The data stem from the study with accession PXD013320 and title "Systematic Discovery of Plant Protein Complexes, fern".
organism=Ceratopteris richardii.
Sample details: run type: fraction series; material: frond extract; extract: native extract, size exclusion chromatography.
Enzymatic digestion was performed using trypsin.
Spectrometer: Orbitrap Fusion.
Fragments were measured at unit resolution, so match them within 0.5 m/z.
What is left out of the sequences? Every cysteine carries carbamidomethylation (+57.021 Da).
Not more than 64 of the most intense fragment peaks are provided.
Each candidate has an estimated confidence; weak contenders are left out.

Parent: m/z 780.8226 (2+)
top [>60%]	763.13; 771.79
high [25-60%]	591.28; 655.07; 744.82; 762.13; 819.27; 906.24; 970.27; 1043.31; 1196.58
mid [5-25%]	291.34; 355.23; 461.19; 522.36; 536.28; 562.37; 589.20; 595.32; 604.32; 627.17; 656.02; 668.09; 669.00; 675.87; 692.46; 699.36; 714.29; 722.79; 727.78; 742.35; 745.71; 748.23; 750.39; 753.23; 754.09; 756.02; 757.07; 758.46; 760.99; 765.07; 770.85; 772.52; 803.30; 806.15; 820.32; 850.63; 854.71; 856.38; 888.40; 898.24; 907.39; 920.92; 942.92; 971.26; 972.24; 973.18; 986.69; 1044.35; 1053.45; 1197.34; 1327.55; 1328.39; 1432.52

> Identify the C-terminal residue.
Lysine, K.

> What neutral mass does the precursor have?
The m/z less the proton mass (1.00728), all multiplied by 2, is 1559.631 Da.

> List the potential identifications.
(pyro)-QGGEYHSNNPEMSK
Estimated confidence: 99%

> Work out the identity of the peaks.
355.23 b4
522.36 y9^2+
591.28 y5
627.17 a6
655.07 b6
656.02 b6 isotope
742.35 b7
771.79 parent-H2O^2+
819.27 y7
820.32 y7 isotope
856.38 b8
888.40 y8-H2O
906.24 y8
907.39 y8 isotope
970.27 b9
971.26 b9 isotope
1043.31 y9
1044.35 y9 isotope
1196.58 b11
1327.55 b12
1432.52 y13-NH3

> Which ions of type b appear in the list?
b4, b6, b7, b8, b9, b11 and b12.

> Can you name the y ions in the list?
y5, y7, y8 and y9.

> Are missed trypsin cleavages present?
None were missed.

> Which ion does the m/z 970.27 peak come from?
That's b9 at m/z 970.27, in other words the first 9 residues (QGGEYHSNN), charge 1+.